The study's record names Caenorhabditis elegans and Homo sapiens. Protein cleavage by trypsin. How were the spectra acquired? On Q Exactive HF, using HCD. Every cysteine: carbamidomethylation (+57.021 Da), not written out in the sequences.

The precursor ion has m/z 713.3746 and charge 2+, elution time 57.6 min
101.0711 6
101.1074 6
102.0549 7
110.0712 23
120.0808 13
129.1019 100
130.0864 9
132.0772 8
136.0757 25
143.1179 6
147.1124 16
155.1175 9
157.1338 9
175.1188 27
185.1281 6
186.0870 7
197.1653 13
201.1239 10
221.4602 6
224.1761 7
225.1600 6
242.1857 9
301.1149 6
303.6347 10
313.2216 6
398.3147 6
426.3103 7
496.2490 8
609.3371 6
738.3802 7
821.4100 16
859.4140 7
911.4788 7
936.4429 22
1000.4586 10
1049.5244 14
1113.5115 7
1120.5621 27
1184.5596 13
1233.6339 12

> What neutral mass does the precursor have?
1424.735 Da = 2 × (m/z − 1.00728).

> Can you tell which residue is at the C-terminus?
That is arginine (R).

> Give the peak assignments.
175.1188,y1
496.2490,y4
609.3371,y5
738.3802,y6
1000.4586,y8
1113.5115,y9
1184.5596,y10
242.1857,b2
313.2216,b3
426.3103,b4
821.4100,y7-CH4SO
936.4429,y8-CH4SO
1049.5244,y9-CH4SO
1120.5621,y10-CH4SO
224.1761,b2-H2O
225.1600,b2-NH3
1233.6339,b11-H2O
101.1074,a1
398.3147,a4
102.0549,imm E
136.0757,imm Y

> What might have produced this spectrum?
KLALDM[Oxidation]EISAYR, 0.99